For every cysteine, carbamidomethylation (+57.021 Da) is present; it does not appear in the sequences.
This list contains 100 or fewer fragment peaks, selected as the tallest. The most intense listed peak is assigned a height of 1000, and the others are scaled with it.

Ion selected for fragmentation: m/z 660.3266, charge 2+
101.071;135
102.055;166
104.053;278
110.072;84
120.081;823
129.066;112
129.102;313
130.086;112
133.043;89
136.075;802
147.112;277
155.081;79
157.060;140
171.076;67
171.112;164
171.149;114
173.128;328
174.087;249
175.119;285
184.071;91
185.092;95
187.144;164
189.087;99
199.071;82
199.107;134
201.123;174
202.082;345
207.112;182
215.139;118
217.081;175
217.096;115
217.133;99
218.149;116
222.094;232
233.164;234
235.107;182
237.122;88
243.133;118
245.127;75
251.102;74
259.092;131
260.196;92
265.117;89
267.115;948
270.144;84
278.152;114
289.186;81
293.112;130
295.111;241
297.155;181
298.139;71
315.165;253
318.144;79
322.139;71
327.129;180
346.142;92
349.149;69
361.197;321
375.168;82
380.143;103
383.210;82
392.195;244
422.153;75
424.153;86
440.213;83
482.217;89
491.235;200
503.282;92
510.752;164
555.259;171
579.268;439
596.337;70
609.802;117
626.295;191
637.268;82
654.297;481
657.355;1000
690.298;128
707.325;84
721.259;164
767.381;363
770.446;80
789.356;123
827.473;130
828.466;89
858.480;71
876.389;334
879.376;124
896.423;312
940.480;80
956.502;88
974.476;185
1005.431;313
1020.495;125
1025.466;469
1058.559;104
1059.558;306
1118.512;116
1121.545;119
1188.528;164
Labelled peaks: y1 = 147.112; y2 = 218.149; y5 = 503.282; y7 = 657.355; y8 = 770.446; y10 = 956.502; b2 = 235.107; y1-H2O = 129.102; y1-NH3 = 130.086; y2-NH3 = 201.123; b2-H2O = 217.096; b3-H2O = 346.142; a2 = 207.112; immonium E = 102.055; immonium F = 120.081
Best candidate: FSEEGLPGGDIAK
Confidence in the match: near certain, 99%
Also possible: none in contention
Intensity explained: 20%; Backbone bonds with an ion: 7 of 12; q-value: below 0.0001; Source protein: Nuclear cap-binding protein subunit 1 (LOC116306115, A0A6P8J329); Protein positions: 489-501; Observed mass: 1318.639 Da
Likely interfering peptide: NSLESYAYNMK [z=2] - b2 = 202.082; y2 = 278.152; b3 = 315.165; y3 = 392.195; y4 = 555.259; y5 = 626.295; y6 = 789.356; y7 = 876.389; y8 = 1005.431; y9 = 1118.512

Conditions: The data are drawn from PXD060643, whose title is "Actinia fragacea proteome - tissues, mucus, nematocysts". The sample material stems from Actinia fragacea. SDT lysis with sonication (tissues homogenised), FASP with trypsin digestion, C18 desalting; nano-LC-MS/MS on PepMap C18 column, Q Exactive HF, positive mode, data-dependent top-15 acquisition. Experimental condition: material: nematocysts; extract: SDT buffer protein extract, trypsin digest. Cleavage enzyme: trypsin. Data acquired on Q Exactive HF.